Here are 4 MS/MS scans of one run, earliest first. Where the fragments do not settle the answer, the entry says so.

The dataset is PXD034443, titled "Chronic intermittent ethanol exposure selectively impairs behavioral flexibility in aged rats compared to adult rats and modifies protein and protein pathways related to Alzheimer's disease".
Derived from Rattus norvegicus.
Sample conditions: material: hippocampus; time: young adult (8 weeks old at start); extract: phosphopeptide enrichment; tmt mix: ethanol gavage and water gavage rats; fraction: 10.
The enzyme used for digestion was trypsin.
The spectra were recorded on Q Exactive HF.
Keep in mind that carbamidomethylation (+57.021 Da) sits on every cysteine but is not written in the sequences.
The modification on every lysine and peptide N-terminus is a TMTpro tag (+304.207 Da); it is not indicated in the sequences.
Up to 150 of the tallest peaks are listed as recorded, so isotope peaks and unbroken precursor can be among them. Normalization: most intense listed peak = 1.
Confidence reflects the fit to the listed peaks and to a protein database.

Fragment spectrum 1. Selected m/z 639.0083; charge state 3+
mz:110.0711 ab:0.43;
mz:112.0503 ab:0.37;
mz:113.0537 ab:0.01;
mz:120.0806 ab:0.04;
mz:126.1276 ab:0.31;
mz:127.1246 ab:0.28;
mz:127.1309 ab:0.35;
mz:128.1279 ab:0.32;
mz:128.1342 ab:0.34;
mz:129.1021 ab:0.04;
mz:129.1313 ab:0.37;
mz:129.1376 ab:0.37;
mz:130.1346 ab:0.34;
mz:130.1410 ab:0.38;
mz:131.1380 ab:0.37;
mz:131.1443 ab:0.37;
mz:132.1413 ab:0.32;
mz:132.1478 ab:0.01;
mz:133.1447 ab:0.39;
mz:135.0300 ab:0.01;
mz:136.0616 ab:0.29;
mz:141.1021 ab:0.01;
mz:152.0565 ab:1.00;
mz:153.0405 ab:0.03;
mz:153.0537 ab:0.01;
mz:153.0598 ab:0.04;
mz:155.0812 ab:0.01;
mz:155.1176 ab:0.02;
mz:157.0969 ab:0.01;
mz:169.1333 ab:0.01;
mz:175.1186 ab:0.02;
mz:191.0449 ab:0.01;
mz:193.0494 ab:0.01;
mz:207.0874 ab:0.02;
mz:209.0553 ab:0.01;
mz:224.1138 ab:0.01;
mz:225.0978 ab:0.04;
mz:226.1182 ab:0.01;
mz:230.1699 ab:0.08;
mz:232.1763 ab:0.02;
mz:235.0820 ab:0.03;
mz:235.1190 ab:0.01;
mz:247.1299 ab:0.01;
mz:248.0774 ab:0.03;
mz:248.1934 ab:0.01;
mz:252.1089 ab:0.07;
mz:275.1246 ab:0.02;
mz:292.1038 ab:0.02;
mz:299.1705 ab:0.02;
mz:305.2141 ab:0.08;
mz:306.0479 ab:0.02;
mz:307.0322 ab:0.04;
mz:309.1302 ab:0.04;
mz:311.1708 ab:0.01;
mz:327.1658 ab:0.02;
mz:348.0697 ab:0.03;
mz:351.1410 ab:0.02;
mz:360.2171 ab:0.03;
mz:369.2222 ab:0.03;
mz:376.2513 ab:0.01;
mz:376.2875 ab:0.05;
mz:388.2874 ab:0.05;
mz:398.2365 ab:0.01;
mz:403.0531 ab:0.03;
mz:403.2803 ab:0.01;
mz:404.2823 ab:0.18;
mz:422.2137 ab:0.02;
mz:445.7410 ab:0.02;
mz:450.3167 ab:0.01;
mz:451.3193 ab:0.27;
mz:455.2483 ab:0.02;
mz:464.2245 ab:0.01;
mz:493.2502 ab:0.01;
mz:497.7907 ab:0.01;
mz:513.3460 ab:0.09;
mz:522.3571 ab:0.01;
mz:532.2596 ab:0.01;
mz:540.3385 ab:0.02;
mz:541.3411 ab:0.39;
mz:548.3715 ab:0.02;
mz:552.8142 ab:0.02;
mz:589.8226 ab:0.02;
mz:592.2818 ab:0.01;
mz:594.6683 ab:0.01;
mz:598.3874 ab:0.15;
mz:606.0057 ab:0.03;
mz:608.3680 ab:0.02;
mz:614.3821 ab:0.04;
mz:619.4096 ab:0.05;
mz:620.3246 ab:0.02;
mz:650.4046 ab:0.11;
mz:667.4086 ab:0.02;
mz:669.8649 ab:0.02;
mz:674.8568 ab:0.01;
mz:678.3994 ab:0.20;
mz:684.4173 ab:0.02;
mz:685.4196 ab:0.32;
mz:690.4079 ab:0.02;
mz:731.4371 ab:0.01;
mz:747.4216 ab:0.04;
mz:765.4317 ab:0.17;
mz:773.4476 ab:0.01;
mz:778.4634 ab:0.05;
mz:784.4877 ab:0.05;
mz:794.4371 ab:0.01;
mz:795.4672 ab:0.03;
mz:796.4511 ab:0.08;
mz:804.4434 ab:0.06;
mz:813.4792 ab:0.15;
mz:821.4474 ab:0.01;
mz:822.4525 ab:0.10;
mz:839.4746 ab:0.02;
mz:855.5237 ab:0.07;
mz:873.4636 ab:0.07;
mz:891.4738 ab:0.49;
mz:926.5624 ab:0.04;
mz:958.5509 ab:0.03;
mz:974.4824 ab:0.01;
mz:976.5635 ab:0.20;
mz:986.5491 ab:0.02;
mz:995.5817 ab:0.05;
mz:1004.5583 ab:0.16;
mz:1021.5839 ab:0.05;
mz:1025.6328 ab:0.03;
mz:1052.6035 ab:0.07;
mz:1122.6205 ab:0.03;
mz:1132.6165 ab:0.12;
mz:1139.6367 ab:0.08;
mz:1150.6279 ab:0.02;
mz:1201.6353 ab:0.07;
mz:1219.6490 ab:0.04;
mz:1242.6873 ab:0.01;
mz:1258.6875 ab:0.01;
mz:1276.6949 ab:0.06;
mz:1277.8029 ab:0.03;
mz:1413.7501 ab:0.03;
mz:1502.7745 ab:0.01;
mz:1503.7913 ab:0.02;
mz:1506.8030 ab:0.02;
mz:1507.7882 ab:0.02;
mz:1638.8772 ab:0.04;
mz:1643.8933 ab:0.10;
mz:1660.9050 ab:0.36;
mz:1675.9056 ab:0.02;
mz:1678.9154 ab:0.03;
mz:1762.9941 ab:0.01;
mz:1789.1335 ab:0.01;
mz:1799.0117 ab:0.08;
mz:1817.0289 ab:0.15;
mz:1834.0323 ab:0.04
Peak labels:
451.3193 → y1
598.3874 → y2
685.4196 → y3
813.4792 → y4
926.5624 → y5
404.2823 → b1
541.3411 → b2
678.3994 → b3
765.4317 → b4
822.4525 → b5
667.4086 → y3-H2O
795.4672 → y4-H2O
796.4511 → y4-NH3
398.2365 → y4-H2O++
995.5817 → y6-H3PO4
1052.6035 → y7-H3PO4
1139.6367 → y8-H3PO4
1276.6949 → y9-H3PO4
1413.7501 → y10-H3PO4
747.4216 → b4-H2O
804.4434 → b5-H2O
891.4738 → b6-H3PO4
1004.5583 → b7-H3PO4
1132.6165 → b8-H3PO4
1219.6490 → b9-H3PO4
376.2875 → a1
513.3460 → a2
650.4046 → a3
207.0874 → HS-H2O internal
225.0978 → HS internal
247.1299 → HH-CO internal
275.1246 → HH internal
110.0711 → immonium H
120.0806 → immonium F
305.2141 → intact tag
126.1276 → tag reporter
127.1246 → tag reporter
127.1309 → tag reporter
128.1279 → tag reporter
128.1342 → tag reporter
129.1313 → tag reporter
129.1376 → tag reporter
130.1346 → tag reporter
130.1410 → tag reporter
131.1380 → tag reporter
131.1443 → tag reporter
132.1413 → tag reporter
132.1478 → tag reporter
133.1447 → tag reporter
Suggested sequence: VHHSGS[Phospho]IQSFK
Estimated confidence: 0.99
Formula: C70[13C]14H134N19[15N]4O25P
Precursor mass error: +1.1 ppm
Bond coverage: 10 of 10

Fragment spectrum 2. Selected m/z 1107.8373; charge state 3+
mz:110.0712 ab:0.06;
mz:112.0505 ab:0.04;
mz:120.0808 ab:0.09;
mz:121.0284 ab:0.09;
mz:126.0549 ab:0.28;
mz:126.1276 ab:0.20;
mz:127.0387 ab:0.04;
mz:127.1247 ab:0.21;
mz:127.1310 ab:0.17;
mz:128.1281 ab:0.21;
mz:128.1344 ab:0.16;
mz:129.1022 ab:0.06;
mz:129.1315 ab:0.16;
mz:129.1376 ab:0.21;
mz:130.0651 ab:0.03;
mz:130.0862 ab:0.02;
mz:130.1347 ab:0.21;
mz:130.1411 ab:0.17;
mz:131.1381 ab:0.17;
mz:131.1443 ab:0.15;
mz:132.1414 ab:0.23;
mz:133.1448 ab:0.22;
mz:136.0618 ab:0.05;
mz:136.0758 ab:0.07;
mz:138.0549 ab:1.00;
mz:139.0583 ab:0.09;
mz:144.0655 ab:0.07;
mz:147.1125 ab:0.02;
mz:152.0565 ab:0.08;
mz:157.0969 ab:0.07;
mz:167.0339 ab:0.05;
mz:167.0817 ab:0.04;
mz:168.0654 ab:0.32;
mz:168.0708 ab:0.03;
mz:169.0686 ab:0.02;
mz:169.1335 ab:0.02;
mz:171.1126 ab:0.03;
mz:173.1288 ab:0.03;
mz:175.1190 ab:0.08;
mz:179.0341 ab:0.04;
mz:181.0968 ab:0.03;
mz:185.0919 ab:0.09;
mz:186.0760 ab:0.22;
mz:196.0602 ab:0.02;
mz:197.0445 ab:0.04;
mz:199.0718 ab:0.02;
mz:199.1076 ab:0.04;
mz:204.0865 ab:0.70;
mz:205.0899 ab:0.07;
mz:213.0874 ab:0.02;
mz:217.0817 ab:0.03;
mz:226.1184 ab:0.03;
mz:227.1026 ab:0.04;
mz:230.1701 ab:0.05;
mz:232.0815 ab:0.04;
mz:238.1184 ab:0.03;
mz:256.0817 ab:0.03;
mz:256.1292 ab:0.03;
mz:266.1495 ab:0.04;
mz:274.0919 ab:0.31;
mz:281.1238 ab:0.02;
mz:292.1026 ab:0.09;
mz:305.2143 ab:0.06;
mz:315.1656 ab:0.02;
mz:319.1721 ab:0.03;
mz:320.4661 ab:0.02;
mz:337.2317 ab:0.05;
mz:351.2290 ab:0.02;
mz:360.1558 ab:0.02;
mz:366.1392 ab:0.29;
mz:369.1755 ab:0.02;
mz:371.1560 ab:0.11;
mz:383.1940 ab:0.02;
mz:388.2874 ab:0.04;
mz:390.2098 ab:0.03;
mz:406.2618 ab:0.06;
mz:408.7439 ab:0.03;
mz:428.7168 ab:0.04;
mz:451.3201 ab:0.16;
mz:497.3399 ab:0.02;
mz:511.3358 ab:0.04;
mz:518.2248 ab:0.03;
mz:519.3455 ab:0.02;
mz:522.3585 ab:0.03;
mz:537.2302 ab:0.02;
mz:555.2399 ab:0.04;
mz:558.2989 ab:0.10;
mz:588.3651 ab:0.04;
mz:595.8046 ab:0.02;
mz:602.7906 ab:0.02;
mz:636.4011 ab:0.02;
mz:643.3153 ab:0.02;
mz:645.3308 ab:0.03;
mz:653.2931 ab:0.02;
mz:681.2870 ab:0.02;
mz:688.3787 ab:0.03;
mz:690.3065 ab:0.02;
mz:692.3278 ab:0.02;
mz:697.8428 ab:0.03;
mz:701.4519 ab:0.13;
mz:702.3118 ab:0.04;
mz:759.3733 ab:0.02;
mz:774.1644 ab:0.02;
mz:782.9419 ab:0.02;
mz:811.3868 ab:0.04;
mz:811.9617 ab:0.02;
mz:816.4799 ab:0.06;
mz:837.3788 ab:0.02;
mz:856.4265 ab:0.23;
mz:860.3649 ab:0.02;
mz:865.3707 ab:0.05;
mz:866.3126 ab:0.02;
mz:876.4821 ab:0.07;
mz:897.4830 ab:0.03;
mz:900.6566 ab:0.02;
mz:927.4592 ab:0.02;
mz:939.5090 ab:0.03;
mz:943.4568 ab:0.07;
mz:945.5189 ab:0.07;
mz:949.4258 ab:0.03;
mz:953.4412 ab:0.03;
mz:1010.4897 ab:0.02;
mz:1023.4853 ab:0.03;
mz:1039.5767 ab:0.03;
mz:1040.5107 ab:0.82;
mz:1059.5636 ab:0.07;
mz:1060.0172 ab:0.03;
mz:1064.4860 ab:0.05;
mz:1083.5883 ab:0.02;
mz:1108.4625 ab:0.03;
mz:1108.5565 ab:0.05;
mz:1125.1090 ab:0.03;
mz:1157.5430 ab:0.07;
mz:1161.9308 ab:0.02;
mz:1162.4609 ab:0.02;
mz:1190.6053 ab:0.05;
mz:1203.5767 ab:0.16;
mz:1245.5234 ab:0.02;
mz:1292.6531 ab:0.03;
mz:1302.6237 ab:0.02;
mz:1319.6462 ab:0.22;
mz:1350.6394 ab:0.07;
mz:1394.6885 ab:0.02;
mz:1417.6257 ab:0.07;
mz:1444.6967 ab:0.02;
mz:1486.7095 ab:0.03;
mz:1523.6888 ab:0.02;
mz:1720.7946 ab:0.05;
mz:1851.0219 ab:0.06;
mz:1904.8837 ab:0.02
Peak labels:
175.1190 → y1
319.1721 → y3
390.2098 → y4
558.2989 → y6
645.3308 → y7
759.3733 → y8
856.4265 → y9
428.7168 → y9++
943.4568 → y10
1040.5107 → y11
1203.5767 → y12
1350.6394 → y13
1720.7946 → y17
1904.8837 → y19
406.2618 → b1
519.3455 → b2
1157.5430 → b7
1417.6257 → b9
1023.4853 → y11-NH3
588.3651 → b3-H3PO4
701.4519 → b4-H3PO4
816.4799 → b5-H3PO4
945.5189 → b6-H3PO4
1059.5636 → b7-H3PO4
1190.6053 → b8-H3PO4
1319.6462 → b9-H3PO4
238.1184 → PTG-H2O internal
256.1292 → PTG internal
371.1560 → PTGD internal
383.1940 → PSPT internal
518.2248 → PTGDF internal
555.2399 → PSPTGD internal
681.2870 → PTGDFY internal
120.0808 → immonium F
136.0758 → immonium Y
305.2143 → intact tag
126.1276 → tag reporter
127.1247 → tag reporter
127.1310 → tag reporter
128.1281 → tag reporter
128.1344 → tag reporter
129.1315 → tag reporter
129.1376 → tag reporter
130.1347 → tag reporter
130.1411 → tag reporter
131.1381 → tag reporter
131.1443 → tag reporter
132.1414 → tag reporter
133.1448 → tag reporter
Suggested sequence: TIS[Phospho]IDENMEPSPTGDFYPSPNSPAAGSR
Estimated confidence: 0.99
Formula: C133[13C]7H215N34[15N]2O53PS
Precursor mass error: +1.0 ppm
Bond coverage: 16 of 27
Protein: Nuclear factor 1 (Nfib, A0ABK0M4W7)

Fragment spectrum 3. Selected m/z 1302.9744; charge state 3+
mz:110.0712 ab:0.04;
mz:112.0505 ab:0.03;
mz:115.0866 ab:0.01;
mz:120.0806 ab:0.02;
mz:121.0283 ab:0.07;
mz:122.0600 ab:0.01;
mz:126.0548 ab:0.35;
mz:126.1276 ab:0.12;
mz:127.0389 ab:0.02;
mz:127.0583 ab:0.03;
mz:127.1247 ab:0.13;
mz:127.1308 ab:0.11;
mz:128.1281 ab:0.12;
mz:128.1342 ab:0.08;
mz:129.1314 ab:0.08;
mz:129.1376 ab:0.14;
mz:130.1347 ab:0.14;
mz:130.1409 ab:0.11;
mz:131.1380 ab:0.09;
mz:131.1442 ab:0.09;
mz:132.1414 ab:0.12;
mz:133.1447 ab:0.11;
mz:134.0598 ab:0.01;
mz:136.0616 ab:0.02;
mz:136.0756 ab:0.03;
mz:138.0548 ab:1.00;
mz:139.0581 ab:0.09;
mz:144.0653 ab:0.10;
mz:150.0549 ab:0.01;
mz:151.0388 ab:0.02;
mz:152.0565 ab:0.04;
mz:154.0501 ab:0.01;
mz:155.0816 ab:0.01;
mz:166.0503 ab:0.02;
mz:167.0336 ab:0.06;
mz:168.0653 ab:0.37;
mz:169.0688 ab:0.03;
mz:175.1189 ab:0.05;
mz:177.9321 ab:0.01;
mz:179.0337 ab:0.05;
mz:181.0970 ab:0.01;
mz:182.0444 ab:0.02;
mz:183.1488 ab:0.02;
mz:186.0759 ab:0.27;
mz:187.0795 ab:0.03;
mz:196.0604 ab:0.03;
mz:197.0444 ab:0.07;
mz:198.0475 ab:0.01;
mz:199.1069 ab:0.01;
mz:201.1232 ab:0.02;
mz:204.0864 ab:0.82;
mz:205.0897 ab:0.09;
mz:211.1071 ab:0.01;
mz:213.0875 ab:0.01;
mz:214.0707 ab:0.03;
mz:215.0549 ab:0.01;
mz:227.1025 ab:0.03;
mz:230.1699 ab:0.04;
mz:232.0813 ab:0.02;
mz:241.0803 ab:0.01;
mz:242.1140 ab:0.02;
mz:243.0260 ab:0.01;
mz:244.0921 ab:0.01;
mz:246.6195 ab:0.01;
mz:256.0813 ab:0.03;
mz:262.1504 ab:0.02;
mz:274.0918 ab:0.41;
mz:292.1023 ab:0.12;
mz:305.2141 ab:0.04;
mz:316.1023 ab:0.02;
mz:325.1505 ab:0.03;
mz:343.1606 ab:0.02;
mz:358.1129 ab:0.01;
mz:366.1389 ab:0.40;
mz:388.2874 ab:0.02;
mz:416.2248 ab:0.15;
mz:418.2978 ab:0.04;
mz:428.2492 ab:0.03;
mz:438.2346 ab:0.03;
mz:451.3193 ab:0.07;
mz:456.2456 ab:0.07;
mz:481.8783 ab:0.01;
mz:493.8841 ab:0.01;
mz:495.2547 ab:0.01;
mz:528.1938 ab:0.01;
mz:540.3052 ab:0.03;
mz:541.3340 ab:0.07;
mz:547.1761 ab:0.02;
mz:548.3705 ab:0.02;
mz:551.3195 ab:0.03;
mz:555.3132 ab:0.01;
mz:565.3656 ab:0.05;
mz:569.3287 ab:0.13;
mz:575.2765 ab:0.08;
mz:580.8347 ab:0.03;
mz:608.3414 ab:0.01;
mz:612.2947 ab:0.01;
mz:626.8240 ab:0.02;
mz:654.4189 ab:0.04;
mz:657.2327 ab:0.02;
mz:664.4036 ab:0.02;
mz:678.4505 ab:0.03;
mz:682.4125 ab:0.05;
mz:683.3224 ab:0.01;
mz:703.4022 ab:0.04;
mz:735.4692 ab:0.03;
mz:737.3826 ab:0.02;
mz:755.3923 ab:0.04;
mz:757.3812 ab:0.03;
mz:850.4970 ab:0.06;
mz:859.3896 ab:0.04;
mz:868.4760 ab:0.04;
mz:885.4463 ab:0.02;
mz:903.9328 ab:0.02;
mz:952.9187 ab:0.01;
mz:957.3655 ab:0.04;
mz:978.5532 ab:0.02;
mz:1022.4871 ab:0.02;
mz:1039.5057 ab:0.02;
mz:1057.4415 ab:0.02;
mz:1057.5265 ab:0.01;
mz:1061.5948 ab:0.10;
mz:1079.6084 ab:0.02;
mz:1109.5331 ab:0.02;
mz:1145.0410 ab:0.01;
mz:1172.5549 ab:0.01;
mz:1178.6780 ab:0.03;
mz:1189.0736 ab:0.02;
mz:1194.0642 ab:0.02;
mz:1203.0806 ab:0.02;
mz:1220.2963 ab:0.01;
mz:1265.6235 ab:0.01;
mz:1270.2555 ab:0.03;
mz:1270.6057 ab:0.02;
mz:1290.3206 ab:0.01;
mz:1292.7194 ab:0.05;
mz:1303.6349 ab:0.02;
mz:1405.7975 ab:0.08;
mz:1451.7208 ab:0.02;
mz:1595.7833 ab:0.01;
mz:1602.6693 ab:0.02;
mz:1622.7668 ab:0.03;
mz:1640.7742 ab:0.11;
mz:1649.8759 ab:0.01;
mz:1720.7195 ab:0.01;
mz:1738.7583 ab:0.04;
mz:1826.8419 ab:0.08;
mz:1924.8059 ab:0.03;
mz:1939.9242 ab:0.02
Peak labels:
175.1189 → y1
262.1504 → y2
575.2765 → y5
952.9187 → y17++
418.2978 → b1
565.3656 → b2
678.4505 → b3
735.4692 → b4
850.4970 → b5
978.5532 → b6
1079.6084 → b7
1178.6780 → b8
1292.7194 → b9
1405.7975 → b10
757.3812 → y7-H3PO4
1109.5331 → y10-H3PO4
1265.6235 → y12-H3PO4
903.9328 → y17-H3PO4++
1061.5948 → b7-H2O
110.0712 → immonium H
120.0806 → immonium F
305.2141 → intact tag
126.1276 → tag reporter
127.1247 → tag reporter
127.1308 → tag reporter
128.1281 → tag reporter
128.1342 → tag reporter
129.1314 → tag reporter
129.1376 → tag reporter
130.1347 → tag reporter
130.1409 → tag reporter
131.1380 → tag reporter
131.1442 → tag reporter
132.1414 → tag reporter
133.1447 → tag reporter
Suggested sequence: LFLGDQTVNLPTSGPGTPDSIEGVSQHLS[Phospho]PESSR
Estimated confidence: 0.90
Formula: C159[13C]7H266N43[15N]2O61P
Precursor mass error: +0.1 ppm
Bond coverage: 14 of 33

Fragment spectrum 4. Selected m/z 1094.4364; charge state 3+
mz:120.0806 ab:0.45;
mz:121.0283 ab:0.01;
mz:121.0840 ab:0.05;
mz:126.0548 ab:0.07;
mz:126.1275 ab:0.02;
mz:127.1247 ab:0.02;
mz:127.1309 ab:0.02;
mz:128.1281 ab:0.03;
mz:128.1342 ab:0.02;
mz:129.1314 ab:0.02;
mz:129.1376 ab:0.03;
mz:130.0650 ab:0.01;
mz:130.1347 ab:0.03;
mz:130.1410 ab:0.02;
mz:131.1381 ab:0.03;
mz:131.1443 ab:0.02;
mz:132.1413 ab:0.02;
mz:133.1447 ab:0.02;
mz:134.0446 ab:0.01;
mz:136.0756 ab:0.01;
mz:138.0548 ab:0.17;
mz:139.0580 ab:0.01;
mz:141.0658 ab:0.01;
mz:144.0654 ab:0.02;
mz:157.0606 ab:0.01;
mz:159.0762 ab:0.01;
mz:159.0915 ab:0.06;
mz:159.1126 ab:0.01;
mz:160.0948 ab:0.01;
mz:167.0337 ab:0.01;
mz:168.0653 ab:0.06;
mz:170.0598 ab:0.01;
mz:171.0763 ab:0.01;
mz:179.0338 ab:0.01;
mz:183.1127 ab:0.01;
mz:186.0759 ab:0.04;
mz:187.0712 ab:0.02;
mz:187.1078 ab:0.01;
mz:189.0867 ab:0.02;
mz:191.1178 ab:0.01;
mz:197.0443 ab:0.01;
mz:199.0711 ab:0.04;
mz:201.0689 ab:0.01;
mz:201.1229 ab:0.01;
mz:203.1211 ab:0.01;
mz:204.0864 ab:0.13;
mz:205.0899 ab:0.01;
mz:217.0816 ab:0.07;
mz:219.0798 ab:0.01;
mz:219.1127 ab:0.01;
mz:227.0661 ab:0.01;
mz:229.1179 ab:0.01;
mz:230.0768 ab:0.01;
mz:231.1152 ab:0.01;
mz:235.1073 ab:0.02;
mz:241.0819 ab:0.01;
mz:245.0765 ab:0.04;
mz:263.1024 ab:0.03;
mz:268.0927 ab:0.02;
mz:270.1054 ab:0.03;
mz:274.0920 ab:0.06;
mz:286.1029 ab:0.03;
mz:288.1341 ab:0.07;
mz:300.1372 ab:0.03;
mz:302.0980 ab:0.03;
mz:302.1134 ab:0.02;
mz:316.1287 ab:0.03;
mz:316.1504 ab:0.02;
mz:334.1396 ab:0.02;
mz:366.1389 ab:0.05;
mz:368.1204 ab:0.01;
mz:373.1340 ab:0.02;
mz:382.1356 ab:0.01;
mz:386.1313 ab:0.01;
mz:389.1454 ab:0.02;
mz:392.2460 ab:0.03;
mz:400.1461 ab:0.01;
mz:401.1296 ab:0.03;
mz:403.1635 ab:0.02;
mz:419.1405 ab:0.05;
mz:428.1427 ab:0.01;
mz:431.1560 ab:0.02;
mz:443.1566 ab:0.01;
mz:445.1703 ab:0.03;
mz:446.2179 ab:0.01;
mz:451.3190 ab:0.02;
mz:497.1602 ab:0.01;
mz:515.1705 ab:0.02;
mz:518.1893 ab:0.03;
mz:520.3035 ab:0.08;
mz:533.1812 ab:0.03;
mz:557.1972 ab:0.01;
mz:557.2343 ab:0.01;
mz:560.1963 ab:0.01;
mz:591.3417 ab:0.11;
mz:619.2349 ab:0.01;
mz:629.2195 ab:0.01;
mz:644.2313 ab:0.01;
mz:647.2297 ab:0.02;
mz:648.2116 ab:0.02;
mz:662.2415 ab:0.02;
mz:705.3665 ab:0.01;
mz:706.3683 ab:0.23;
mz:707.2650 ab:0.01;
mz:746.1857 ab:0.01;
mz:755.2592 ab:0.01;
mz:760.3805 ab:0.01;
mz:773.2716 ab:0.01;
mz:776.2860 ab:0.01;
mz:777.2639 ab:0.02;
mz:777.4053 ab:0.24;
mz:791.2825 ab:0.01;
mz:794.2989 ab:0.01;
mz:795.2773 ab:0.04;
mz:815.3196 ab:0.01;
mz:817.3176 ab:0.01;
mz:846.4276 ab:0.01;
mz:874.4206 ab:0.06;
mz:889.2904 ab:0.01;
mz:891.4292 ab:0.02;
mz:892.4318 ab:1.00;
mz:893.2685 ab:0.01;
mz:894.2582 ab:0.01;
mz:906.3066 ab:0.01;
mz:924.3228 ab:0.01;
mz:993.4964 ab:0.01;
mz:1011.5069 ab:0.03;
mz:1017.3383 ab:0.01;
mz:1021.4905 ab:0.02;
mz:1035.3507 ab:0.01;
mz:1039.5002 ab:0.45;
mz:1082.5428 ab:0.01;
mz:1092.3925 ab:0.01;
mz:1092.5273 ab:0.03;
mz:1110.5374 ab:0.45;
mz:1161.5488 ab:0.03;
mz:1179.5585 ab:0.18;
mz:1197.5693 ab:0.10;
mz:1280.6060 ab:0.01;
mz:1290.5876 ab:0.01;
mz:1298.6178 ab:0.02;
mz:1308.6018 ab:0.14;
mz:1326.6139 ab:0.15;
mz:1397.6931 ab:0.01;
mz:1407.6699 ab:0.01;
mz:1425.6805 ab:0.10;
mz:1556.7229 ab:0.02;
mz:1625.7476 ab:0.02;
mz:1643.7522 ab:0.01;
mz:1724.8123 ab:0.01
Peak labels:
746.1857 → y6
392.2460 → b1
520.3035 → b2
591.3417 → b3
706.3683 → b4
777.4053 → b5
892.4318 → b6
1039.5002 → b7
1110.5374 → b8
1197.5693 → b9
1326.6139 → b10
1425.6805 → b11
1556.7229 → b12
1643.7522 → b13
245.0765 → y2-H2O
419.1405 → y4-H3PO4
533.1812 → y5-H3PO4
648.2116 → y6-H3PO4
795.2773 → y7-H3PO4
924.3228 → y8-H3PO4
760.3805 → b5-NH3
874.4206 → b6-H2O
1021.4905 → b7-H2O
1092.5273 → b8-H2O
1179.5585 → b9-H2O
1308.6018 → b10-H2O
1407.6699 → b11-H2O
1625.7476 → b13-H2O
1724.8123 → b14-H2O
1011.5069 → a7
1082.5428 → a8
1298.6178 → a10
1397.6931 → a11
141.0658 → AS-H2O internal
159.0762 → AS internal
159.1126 → SV-CO internal
187.0712 → AD internal
187.1078 → SV internal
189.0867 → SE-CO internal
191.1178 → FA-CO internal
199.0711 → SE-H2O internal
201.0689 → MS-H2O internal
201.1229 → EV-CO internal
203.1211 → VM-CO internal
217.0816 → SE internal
219.0798 → MS internal
219.1127 → FA internal
229.1179 → EV internal
230.0768 → DN internal
231.1152 → VM internal
235.1073 → DF-CO internal
263.1024 → DF internal
288.1341 → WE-CO internal
302.0980 → DAD internal
302.1134 → DW internal
316.1287 → WE internal
316.1504 → SEV internal
334.1396 → ADF internal
373.1340 → ADAD internal
389.1454 → SDW internal
431.1560 → DWE internal
445.1703 → WEE internal
518.1893 → SDWE internal
560.1963 → DWEE internal
120.0806 → immonium F
159.0915 → immonium W
126.1275 → tag reporter
127.1247 → tag reporter
127.1309 → tag reporter
128.1281 → tag reporter
128.1342 → tag reporter
129.1314 → tag reporter
129.1376 → tag reporter
130.1347 → tag reporter
130.1410 → tag reporter
131.1381 → tag reporter
131.1443 → tag reporter
132.1413 → tag reporter
133.1447 → tag reporter
121.0840 → immonium F isotope
160.0948 → immonium W isotope
Suggested sequence: SQADADFASEVMSVSDWEEFDNS[Phospho]SED
Estimated confidence: 0.50
Runners-up: SQADADFASEVMSVSDWEEFDNSS[Phospho]ED (prob. 0.40); SQADADFASEVMS[Phospho]VSDWEEFDNSSED (prob. 0.05)
Too few site-determining ions to place the modification firmly.
Protein: Kelch-like protein 22 (Klhl22, D3ZZC3)